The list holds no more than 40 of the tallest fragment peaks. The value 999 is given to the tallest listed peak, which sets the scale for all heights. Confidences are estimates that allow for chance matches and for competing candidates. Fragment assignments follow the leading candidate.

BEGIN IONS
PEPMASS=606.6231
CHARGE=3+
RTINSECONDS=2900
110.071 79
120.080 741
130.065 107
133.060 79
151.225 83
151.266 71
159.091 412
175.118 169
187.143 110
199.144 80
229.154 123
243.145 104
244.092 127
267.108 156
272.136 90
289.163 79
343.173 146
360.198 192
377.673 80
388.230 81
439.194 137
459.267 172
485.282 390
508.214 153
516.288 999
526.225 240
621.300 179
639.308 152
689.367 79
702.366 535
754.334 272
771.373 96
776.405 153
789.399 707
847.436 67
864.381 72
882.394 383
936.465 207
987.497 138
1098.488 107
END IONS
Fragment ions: {"y1": 175.118, "y2": 289.163, "y3": 360.198, "y4": 459.267, "y5": 516.288, "y6": 702.366, "y7": 789.399, "y8": 936.465, "b2": 267.108, "b4": 439.194, "b5": 526.225, "b6": 639.308, "b7": 754.334, "b7++": 377.673, "b8": 882.394, "y2-NH3": 272.136, "y3-NH3": 343.173, "b5-H2O": 508.214, "b6-H2O": 621.300, "b8-H2O": 864.381, "b10-H2O": 1098.488, "int DQ": 244.092, "imm. H": 110.071, "imm. F": 120.080, "imm. W": 159.091}
Assignment: HETASIDQFSWGVANR [confident, 99%]
Modifications: none; Elemental formula: C79H116N24O26; Calculated mass: 1816.8493 Da; Precursor mass error: -1.0 ppm; Matched intensity: 79%; Cleavages seen: 13 of 15; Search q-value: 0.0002; Observed mass: 1816.847 Da; Order not shown by the fragments: H1-E2, T3-A4

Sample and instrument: Species: Arabidopsis thaliana. Proteins were subjected to digestion with trypsin. These are HCD spectra acquired on Orbitrap Eclipse.